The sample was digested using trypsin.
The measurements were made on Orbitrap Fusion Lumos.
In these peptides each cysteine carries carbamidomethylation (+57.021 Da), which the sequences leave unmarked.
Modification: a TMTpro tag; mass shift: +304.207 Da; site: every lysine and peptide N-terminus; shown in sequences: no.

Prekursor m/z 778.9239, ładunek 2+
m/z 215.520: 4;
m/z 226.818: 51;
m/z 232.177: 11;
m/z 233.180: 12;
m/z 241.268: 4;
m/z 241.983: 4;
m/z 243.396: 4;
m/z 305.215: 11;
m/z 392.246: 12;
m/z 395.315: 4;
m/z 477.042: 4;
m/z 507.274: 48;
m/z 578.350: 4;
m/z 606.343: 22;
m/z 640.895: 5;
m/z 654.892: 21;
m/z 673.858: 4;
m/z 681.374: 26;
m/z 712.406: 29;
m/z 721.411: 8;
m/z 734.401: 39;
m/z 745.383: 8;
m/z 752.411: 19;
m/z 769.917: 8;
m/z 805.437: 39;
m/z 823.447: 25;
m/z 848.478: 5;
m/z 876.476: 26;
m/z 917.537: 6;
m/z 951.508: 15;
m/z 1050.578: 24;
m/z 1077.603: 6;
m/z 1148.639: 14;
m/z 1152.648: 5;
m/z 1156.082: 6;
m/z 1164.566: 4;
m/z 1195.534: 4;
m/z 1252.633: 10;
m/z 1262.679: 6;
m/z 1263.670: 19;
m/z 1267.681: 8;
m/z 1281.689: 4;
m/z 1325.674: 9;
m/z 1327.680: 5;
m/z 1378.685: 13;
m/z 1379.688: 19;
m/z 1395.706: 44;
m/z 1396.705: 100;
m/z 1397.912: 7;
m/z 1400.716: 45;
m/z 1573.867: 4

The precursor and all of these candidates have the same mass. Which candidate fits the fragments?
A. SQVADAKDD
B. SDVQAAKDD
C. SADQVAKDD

B. Ion matches (b and y): 7 for A, 13 for B and 7 for C.

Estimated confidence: 99%
Peak labels:
mz,ion
305.215,cleaved tag
392.246,b1
507.274,b2
578.350,a3
606.343,b3
654.892,b7^2
681.374,y3
712.406,b8^2
734.401,b4
752.411,y4
769.917,parent-H2O^2
805.437,b5
823.447,y5
848.478,a6
876.476,b6
951.508,y6
1050.578,y7